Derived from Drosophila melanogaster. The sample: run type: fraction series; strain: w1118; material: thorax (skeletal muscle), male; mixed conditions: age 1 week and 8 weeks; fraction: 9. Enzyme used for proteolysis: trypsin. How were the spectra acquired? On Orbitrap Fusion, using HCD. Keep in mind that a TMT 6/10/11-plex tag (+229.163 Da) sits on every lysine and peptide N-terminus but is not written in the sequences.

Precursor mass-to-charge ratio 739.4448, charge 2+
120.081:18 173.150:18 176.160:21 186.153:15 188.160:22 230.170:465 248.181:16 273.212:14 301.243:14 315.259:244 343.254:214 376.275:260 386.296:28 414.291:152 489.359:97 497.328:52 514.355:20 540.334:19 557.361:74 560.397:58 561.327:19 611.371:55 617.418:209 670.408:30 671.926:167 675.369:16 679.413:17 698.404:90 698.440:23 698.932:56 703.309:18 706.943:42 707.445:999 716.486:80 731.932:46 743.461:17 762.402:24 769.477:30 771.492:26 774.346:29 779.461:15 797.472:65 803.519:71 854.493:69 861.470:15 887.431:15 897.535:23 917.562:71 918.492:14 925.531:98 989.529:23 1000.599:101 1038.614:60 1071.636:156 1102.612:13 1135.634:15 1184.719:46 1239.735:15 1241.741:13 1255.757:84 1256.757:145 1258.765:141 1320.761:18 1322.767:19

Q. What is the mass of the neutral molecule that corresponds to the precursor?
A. It is 1476.875 Da, since (m/z − 1.00728) × 2 gives that value.

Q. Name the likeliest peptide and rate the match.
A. IAM(ox)NSVGAIK (99%)

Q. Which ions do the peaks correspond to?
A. 230.170 tag ion, 315.259 a1+, 343.254 b1+, 376.275 y1+, 386.296 a2+, 414.291 b2+, 489.359 y2+, 497.328 b3-CH4SO+, 560.397 y3+, 561.327 b3+, 611.371 b4-CH4SO+, 617.418 y4+, 675.369 b4+, 698.404 b5-CH4SO+, 707.445 p-CH4SO++, 716.486 y5+, 762.402 b5+, 797.472 b6-CH4SO+, 803.519 y6+, 854.493 b7-CH4SO+, 861.470 b6+, 917.562 y7+, 918.492 b7+, 925.531 b8-CH4SO+, 989.529 b8+, 1000.599 y8-CH4SO+, 1038.614 b9-CH4SO+, 1071.636 y9-CH4SO+, 1102.612 b9+, 1135.634 y9+

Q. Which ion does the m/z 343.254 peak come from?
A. Peak at m/z 343.254, assigned b1+: the first residue (I), charge 1+.